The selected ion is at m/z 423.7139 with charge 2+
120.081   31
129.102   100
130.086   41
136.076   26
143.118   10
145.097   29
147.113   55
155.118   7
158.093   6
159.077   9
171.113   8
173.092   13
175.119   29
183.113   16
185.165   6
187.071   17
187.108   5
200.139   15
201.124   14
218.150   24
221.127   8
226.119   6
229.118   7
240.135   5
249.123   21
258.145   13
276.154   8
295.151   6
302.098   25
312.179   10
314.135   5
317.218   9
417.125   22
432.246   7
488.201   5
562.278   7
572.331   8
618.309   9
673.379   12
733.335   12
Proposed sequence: IDADDVAK, near certain
PTMs: none | Elemental formula: C35H59N9O15 | Precursor error: +0.2 ppm | Explained intensity: 51% | Cleavages seen: 6 of 7 | Taxon: Treponema denticola | Neutral mass: 845.413 Da | Residues whose order the peaks leave open: A3-D4
Marked peaks:
120.081   31 = ?
129.102   100 = y1-H2O+
130.086   41 = y1-NH3+
136.076   26 = ?
143.118   10 = ?
145.097   29 = ?
147.113   55 = y1+
155.118   7 = ?
158.093   6 = ?
159.077   9 = ?
171.113   8 = ?
173.092   13 = ?
175.119   29 = ?
183.113   16 = ?
185.165   6 = ?
187.071   17 = ?
187.108   5 = ?
200.139   15 = y2-H2O+
201.124   14 = a2+
218.150   24 = y2+
221.127   8 = ?
226.119   6 = ?
229.118   7 = b2+
240.135   5 = ?
249.123   21 = ?
258.145   13 = ?
276.154   8 = ?
295.151   6 = ?
302.098   25 = internal DAD
312.179   10 = ?
314.135   5 = ?
317.218   9 = y3+
417.125   22 = internal DADD
432.246   7 = y4+
488.201   5 = ?
562.278   7 = ?
572.331   8 = ?
618.309   9 = y6+
673.379   12 = ?
733.335   12 = y7+

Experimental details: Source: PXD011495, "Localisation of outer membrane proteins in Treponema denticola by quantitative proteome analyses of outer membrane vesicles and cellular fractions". The sample was obtained from Treponema denticola ATCC 35405. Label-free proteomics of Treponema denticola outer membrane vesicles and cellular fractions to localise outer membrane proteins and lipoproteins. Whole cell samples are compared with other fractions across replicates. Sample details: strain: ATCC 35405. The peptides come from proteins digested with trypsin. Analysis was carried out on Q Exactive.